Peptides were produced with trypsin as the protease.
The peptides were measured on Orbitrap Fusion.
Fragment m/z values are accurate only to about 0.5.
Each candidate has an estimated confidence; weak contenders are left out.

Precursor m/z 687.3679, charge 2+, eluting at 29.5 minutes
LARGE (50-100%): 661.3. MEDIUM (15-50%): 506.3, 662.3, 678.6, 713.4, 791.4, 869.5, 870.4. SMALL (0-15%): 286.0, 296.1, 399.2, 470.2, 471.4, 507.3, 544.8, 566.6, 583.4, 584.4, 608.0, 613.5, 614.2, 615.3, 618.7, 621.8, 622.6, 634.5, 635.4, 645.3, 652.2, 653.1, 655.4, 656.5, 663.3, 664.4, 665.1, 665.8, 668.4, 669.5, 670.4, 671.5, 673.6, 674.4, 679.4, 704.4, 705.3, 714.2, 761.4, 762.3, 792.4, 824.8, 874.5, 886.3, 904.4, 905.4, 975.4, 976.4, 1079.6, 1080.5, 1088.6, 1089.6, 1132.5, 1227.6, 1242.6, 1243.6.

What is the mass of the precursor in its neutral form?
Neutral mass = 2 × (m/z − 1.00728) = 1372.721 Da.

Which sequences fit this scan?
DGIIALSNNESLK
Chance of being right: 99%

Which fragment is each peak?
286.0 = b3; 399.2 = b4; 470.2 = b5; 471.4 = b5 isotope; 544.8 = y10++; 583.4 = b6; 584.4 = b6 isotope; 670.4 = b7; 671.5 = b7 isotope; 678.6 = parent-H2O++; 704.4 = y6; 791.4 = y7; 792.4 = y7 isotope; 886.3 = y8-H2O; 904.4 = y8; 905.4 = y8 isotope; 975.4 = y9; 976.4 = y9 isotope; 1088.6 = y10; 1227.6 = b12